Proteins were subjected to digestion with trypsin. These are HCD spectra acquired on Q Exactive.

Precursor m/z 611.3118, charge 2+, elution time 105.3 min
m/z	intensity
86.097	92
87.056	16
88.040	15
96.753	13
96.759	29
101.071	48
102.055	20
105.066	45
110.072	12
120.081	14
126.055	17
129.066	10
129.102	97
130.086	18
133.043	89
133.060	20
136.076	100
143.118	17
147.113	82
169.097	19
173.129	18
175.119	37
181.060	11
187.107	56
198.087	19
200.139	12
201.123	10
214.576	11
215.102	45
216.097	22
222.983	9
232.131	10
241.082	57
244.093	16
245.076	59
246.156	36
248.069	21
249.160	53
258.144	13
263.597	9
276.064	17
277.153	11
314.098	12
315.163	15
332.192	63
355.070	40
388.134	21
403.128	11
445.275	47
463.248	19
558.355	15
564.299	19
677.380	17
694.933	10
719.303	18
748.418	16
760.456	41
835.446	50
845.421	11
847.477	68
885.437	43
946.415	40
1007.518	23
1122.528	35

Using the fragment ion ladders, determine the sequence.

Precursor record: m/z 611.3118 | charge 2+ | neutral mass 1220.609 Da.

In the y series, reading runs from the C-terminus and begins at water plus a proton (19.018):
y1 147.113: +128.095 = K
y3 332.192: +185.079 = a mass that would fit A + N, or G + Q
y4 445.275: +113.083 = L/I
y5 558.355: +113.080 = L/I
y7 760.456: +202.101 = possibly T + T
y8 847.477: +87.021 = S
y9 1007.518: +160.041 = C(+57.02)
y10 1122.528: +115.010 = D
The whole peptide (MH+) lies 99.09 above the last y ion, matching V

Combined: VDC[Carbamidomethyl]S{202.101}LL{185.079}K. These steps give only the mass of each gap. I and L are not distinguished.

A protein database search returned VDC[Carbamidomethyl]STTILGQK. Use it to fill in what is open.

202.101 = TT (calculated 202.095)
185.079 = GQ (calculated 185.080)
Calculated mass 1220.607 Da; observed 1220.609 Da.

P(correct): 99%
Interpreted peaks: 147.11 -> y1, 332.19 -> y3, 445.28 -> y4, 558.36 -> y5, 760.46 -> y7, 847.48 -> y8, 1007.52 -> y9, 1122.53 -> y10, 215.10 -> b2, 129.10 -> y1-H2O, 130.09 -> y1-NH3, 258.14 -> y2-NH3, 315.16 -> y3-NH3, 187.11 -> a2, 86.10 -> immonium L/I, 88.04 -> immonium D, 101.07 -> immonium Q, 133.04 -> immonium C(cam)